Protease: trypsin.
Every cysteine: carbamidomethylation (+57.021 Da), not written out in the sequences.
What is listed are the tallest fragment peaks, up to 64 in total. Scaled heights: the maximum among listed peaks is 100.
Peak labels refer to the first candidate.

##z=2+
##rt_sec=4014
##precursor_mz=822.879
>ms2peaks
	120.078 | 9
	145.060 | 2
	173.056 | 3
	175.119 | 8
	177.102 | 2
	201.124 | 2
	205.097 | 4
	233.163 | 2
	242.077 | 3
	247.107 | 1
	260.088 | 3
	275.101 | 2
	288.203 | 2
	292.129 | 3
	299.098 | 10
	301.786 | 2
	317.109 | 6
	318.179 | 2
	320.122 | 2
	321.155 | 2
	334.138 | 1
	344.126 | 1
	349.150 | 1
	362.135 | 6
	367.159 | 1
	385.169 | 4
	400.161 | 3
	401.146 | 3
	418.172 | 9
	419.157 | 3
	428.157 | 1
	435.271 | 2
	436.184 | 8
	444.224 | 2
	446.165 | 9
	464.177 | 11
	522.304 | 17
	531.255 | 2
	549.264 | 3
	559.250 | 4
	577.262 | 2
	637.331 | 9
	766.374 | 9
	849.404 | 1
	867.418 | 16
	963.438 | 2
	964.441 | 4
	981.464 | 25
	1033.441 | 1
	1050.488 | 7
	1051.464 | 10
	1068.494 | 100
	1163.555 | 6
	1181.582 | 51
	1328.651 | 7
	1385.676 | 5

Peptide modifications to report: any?
Negative.

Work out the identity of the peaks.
{"y1 +R": 175.119, "y2 +I": 288.203, "y3 +F": 435.271, "y4 +S": 522.304, "y5 +D": 637.331, "y6 +E": 766.374, "y7 +T": 867.418, "y8 +N": 981.464, "y9 +S": 1068.494, "y10 +L": 1181.582, "y11 +F": 1328.651, "y12 +G": 1385.676, "b2 +DG": 173.056, "b3 +S": 260.088, "b4 +G": 317.109, "b5 +F": 464.177, "b6 +L": 577.262, "y7-H2O": 849.404, "y8-NH3": 964.441, "y9-H2O": 1050.488, "y9-NH3": 1051.464, "b3-H2O": 242.077, "b4-H2O": 299.098, "b5-H2O": 446.165, "b6-H2O": 559.250, "a2": 145.060, "a5": 436.184, "a6": 549.264, "int(GF-CO)": 177.102, "int(LS)": 201.124, "int(GF)": 205.097, "int(SGF)": 292.129, "int(GFL)": 318.179, "int(GSGF)": 349.150}

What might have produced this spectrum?
* DGSGFLSNTEDSFIR (confident, 99%)

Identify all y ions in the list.
y1, y2, y3, y4, y5, y6, y7, y8, y9, y10, y11 and y12.